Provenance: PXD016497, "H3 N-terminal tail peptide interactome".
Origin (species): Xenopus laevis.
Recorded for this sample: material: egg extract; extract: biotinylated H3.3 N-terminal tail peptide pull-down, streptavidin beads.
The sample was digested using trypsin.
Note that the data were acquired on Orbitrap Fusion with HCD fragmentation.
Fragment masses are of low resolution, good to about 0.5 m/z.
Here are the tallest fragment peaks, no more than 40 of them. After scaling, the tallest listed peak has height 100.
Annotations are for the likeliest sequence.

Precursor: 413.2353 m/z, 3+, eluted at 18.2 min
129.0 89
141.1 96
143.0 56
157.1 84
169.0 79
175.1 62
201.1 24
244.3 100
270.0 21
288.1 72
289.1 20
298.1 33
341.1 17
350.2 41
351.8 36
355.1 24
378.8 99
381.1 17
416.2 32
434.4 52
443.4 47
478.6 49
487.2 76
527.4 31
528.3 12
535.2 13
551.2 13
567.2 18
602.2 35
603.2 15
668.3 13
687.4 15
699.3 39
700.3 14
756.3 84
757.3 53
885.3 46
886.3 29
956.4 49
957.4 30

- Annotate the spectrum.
  a_2 or y_1-H2O 157.1
y_1 175.1
y_4^2 244.3
b_6^2 or y_2-H2O 270.0
y_2 288.1
y_6-H2O^2 341.1
y_6^2 350.2
y_10^3 351.8
y_7^2 378.8
y_3 416.2
y_8^2 443.4
y_9^2 478.6
y_4 487.2
y_10^2 527.4
y_5 602.2
y_5 iso1 603.2
y_6 699.3
y_6 iso1 700.3
y_7 756.3
y_7 iso1 757.3
y_8 885.3
y_8 iso1 886.3
y_9 956.4
y_9 iso1 957.4

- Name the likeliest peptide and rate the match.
  * IAPAEGPDAKLR (near certain)

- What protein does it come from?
  Insulin-like growth factor 2 mRNA-binding protein 3-A (igf2bp3-a, O73932), residues 454 to 465; the same sequence is also encoded elsewhere (other genes: 3).

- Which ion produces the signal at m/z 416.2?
  You are looking at y_3 at m/z 416.2, which corresponds to the last 3 residues (KLR), charge 1+.

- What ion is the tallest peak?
  At m/z 244.3 the ion is y_4^2, which denotes the last 4 residues (AKLR), charge 2+.